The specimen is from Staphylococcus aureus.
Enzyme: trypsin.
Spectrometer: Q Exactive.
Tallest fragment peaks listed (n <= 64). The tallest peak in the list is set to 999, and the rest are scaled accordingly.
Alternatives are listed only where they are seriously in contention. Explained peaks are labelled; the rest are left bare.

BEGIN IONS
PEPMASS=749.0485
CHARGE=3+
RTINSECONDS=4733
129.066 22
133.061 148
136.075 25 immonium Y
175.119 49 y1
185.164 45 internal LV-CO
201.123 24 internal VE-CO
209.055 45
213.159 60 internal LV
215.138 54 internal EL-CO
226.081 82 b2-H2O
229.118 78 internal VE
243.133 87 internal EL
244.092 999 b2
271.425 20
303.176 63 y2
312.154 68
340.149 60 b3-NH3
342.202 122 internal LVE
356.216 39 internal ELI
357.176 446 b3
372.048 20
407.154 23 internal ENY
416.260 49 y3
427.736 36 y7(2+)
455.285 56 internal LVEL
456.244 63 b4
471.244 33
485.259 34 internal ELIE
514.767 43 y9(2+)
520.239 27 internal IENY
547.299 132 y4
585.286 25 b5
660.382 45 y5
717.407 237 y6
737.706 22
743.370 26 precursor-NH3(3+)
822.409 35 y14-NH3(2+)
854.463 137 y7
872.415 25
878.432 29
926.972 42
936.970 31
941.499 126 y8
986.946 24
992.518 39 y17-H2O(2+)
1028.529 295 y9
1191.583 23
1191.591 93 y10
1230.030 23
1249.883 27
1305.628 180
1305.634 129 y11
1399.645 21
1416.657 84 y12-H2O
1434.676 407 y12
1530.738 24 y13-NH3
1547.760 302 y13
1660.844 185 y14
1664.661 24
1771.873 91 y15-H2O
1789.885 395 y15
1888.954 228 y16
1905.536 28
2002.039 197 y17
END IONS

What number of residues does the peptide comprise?
The peptide is 19 residues long.

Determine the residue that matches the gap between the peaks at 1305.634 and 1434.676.
gap=129.042; residue=glutamate (E); residue mass=129.043

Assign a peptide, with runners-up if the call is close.
#1 DQLVELIENYSSHGLMIQR | 99%

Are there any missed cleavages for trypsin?
Zero.